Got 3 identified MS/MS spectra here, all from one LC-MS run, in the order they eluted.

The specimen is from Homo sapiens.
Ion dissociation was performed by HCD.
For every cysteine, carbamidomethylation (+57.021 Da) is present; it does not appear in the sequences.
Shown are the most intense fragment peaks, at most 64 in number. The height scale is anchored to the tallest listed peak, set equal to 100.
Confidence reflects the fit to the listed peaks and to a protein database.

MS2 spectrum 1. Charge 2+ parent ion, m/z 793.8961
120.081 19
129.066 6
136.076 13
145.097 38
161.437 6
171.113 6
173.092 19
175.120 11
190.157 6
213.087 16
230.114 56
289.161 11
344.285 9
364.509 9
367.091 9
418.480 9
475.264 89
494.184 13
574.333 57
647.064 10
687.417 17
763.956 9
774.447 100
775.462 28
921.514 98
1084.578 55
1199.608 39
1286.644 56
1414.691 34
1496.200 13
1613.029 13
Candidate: TAGASDYFSLVSVNR - 99%
PTMs: none; Residues the ladder does not order: T1-A2, S12-V13
Identified fragments: 120.081: F immonium | 129.066: int AG | 136.076: Y immonium | 145.097: a2 | 173.092: b2 | 175.120: y1 | 230.114: b3 | 289.161: y2 | 475.264: y4 | 574.333: y5 | 687.417: y6 | 774.447: y7 | 921.514: y8 | 1084.578: y9 | 1199.608: y10 | 1286.644: y11 | 1414.691: y13

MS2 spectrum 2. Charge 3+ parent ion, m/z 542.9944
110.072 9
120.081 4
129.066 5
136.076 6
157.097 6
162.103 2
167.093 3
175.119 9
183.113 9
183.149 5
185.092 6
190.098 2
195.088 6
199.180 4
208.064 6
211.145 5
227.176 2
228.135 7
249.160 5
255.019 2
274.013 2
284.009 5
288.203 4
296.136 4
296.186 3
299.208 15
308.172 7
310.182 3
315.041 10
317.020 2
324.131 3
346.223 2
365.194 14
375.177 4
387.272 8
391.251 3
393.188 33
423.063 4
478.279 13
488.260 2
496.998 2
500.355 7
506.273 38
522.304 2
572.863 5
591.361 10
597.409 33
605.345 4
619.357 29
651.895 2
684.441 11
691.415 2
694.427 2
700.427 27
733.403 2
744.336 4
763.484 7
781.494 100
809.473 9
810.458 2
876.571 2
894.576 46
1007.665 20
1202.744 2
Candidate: GAVPTGHILPSPLVLR - 99%
PTMs: none; Residues the ladder does not order: G1-A2, T5-G6
Identified fragments: 110.072: H immonium | 129.066: b2 | 157.097: int PS-CO | 167.093: int GH-CO | 175.119: y1 | 183.149: int LP-CO | 185.092: int PS | 195.088: int GH | 199.180: int IL-CO | 211.145: int LP | 227.176: int IL | 228.135: b3 | 288.203: y2 | 296.136: int TGH | 299.208: y5^2 | 308.172: int GHI | 387.272: y3 | 391.251: y7^2 | 393.188: int PTGH | 500.355: y4 | 506.273: int PTGHI | 572.863: y10^2 | 597.409: y5 | 619.357: int PTGHIL | 651.895: y12^2 | 684.441: y6 | 691.415: y13-H2O^2 | 700.427: y13^2 | 733.403: b8 | 763.484: y7-H2O | 781.494: y7 | 876.571: y8-H2O | 894.576: y8 | 1007.665: y9

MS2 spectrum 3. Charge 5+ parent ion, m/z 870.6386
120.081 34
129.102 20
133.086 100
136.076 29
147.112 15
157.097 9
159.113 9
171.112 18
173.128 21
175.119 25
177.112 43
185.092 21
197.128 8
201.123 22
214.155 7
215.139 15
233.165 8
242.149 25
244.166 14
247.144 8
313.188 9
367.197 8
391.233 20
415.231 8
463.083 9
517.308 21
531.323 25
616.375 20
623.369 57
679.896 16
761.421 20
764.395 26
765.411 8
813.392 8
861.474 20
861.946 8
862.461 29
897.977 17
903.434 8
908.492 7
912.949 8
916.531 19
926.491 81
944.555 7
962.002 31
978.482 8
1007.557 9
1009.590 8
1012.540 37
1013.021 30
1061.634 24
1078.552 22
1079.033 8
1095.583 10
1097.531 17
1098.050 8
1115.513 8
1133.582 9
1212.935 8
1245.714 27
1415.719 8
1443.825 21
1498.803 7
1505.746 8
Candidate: LQAEDRDKDDILFYTLQEMTAGASDYFSLVSVNRPALR selected as M+1 - 90%
PTMs: none; Residues the ladder does not order: L1-Q2, E4-E18, S24-D25, F27-L37
Identified fragments: 120.081: F immonium | 136.076: Y immonium | 175.119: y1 | 214.155: a2 | 242.149: b2 | 313.188: b3 | 679.896: y12^2 | 761.421: y13^2 | 862.461: y15^2 | 897.977: y16^2 | 903.434: b15-H2O^2 | 926.491: y17^2 | 962.002: y18^2 | 1012.540: y19^2 | 1097.531: b18^2 | 1133.582: y21-H2O^2